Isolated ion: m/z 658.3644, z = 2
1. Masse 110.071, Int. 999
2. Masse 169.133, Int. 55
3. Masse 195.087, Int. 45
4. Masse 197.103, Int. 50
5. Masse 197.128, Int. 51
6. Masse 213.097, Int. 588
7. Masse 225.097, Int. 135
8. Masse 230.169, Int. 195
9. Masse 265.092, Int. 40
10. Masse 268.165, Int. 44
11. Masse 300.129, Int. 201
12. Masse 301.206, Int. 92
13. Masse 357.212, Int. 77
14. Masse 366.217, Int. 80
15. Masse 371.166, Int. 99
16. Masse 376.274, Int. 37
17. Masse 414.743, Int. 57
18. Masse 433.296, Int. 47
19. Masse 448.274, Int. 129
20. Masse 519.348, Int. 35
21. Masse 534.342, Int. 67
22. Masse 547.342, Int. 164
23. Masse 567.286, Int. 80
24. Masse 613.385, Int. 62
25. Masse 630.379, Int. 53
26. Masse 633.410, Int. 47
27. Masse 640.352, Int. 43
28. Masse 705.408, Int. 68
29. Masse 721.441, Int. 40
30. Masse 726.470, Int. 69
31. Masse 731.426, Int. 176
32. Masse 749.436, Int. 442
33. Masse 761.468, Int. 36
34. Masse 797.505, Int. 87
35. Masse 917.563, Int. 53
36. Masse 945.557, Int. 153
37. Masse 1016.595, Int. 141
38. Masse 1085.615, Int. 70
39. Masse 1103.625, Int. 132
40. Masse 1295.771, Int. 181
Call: (tmt)-AFVTTPVASHG
How sure: confident
PTMs: a TMT 6/10/11-plex tag on the N-terminus; Elemental formula: C57[13C]4H95N14[15N]O17; Calculated mass: 1314.7135 Da; Precursor error: +0.6 ppm; Explained intensity: 81%; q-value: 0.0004; Source protein: Adenylyl cyclase-associated protein (NEMVEDRAFT_v1g161560, A7RQH5); Location: 453-463; Protein's organism: Nematostella vectensis; Observed mass: 1314.714 Da; Order not shown by the fragments: P6-V7, H10-G11
Assignments:
110.071: H immonium
213.097: y2+
749.436: b5+
300.129: y3+
230.169: tag ion
731.426: b5-H2O+
547.342: b3+
945.557: b7+
1016.595: b8+
225.097: int SH
1103.625: b9+
448.274: b2+
371.166: y4+
301.206: b1+
567.286: y6+
1085.615: b9-H2O+
169.133: int PV-CO
917.563: a7+
630.379: b4-H2O+
197.128: int PV
197.103: int SH-CO
195.087: y2-H2O+
268.165: int PVA
721.441: a5+
519.348: a3+

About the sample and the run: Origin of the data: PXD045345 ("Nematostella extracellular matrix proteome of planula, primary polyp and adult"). Biological source: Nematostella vectensis. Conditions of this sample: material: decellularized mesoglea (extracellular matrix). Enzyme used for proteolysis: trypsin. The instrument in this experiment was Q Exactive.